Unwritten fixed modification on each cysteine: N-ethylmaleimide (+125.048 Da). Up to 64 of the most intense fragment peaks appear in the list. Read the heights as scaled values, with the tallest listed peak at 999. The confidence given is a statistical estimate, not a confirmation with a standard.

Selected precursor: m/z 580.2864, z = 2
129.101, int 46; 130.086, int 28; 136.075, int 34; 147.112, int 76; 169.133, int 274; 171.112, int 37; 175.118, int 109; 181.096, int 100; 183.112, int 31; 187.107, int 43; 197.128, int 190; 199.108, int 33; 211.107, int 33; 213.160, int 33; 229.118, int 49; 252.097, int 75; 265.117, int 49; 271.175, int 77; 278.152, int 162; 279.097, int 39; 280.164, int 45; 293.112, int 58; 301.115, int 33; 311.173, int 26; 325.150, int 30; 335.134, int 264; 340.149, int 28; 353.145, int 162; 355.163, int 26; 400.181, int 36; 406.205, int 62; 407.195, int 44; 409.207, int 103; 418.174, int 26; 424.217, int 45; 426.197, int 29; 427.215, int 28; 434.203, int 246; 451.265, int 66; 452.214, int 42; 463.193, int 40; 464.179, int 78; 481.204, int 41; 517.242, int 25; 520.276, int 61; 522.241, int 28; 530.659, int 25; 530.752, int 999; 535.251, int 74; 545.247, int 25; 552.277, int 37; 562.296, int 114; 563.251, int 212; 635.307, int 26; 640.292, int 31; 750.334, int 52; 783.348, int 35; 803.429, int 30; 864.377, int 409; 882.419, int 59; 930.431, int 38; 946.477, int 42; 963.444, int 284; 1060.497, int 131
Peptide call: VPVNDDIEMK
Estimated confidence: very strong
PTMs: none
Calculated monoisotopic mass: 1158.5591 Da
Share of listed intensity explained: 52%
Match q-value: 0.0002
Fragment matches: 129.101 y1-H2O; 130.086 y1-NH3; 147.112 y1; 169.133 a2; 197.128 b2; 229.118 internal DI; 278.152 y2; 311.173 internal PVN; 407.195 y3; 426.197 internal PVND; 520.276 y4; 522.241 y9-NH3++; 530.752 y9++; 635.307 y5; 640.292 b6; 750.334 y6; 864.377 y7; 882.419 b8; 963.444 y8; 1060.497 y9

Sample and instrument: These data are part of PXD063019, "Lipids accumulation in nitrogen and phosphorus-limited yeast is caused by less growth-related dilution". Species listed for the study: Yarrowia lipolytica and Rhodotorula toruloides. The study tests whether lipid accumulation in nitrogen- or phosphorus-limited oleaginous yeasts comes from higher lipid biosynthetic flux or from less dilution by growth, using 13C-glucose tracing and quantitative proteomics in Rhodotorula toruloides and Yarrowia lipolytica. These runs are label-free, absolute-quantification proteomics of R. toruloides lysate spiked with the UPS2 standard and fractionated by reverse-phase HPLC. Conditions of this sample: strain: IFO0880; material: cells; method: label-free data-dependent acquisition, Orbitrap Fusion Lumos. Proteolysis was carried out with trypsin. Fragmentation was carried out by HCD.